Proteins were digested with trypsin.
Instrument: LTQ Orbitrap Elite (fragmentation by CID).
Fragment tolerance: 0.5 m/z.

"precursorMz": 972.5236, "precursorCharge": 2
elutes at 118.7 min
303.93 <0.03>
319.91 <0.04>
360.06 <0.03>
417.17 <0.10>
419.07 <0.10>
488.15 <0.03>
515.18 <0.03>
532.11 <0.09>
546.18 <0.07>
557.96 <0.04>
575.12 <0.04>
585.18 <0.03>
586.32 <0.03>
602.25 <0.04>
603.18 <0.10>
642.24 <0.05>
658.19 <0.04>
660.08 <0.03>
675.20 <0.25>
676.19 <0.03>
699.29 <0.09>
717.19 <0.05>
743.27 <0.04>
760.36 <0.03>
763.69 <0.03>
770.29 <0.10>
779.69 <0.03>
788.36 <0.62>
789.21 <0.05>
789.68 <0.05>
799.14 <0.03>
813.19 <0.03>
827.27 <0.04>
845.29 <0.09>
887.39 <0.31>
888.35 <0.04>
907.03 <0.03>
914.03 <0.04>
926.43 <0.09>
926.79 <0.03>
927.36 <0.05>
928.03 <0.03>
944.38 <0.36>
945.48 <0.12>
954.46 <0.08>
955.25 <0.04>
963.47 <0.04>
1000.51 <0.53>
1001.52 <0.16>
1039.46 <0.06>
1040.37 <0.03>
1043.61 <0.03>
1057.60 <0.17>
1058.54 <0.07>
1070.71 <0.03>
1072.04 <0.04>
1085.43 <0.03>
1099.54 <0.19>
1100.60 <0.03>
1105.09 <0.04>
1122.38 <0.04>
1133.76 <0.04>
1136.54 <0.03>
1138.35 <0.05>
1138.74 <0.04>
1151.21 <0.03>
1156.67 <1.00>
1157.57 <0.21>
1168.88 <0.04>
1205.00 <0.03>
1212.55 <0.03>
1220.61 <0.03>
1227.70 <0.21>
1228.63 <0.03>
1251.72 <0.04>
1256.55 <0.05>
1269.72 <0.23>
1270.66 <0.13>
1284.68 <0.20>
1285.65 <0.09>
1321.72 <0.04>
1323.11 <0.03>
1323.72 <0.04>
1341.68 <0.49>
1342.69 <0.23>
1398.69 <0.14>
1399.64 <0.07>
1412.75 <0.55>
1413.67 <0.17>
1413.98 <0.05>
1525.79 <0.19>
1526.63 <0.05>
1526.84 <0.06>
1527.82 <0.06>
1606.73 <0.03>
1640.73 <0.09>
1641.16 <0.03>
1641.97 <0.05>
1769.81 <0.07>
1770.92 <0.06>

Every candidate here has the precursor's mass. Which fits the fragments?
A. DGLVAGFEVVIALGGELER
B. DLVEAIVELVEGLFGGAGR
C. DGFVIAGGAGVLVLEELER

C fits best.

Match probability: 99%
Labelled peaks: y3 (417.17); b4 (419.07); b5 (532.11); y4 (546.18); b6-18 (585.18); b6 (603.18); b7-18 (642.24); y5-17 (658.19); y5 (675.20); y5 13C (676.19); b8-18 (699.29); b8 (717.19); a9 (760.36); b9-18 (770.29); y6 or b9 (788.36); b10-18 (827.27); b10 (845.29); y7 (887.39); y7 13C (888.35); b11-18 (926.43); b11 (944.38); b11 13C (945.48); precursor-18^2 (963.47); y8 (1000.51); y8 13C (1001.52); b12-18 (1039.46); b12-18 13C (1040.37); b12 (1057.60); b12 13C (1058.54); y9 (1099.54); y9 13C (1100.60); y10 (1156.67); y10 13C (1157.57); y11 (1227.70); y11 13C (1228.63); b14-18 (1251.72); b14 (1269.72); b14 13C (1270.66); y12 (1284.68); y12 13C (1285.65); y13-18 (1323.72); y13 (1341.68); y13 13C (1342.69); b15 (1398.69); b15 13C (1399.64); y14 (1412.75); y14 13C (1413.67); y15 (1525.79); y15 13C (1526.63); b17 (1640.73); b18 (1769.81); b18 13C (1770.92)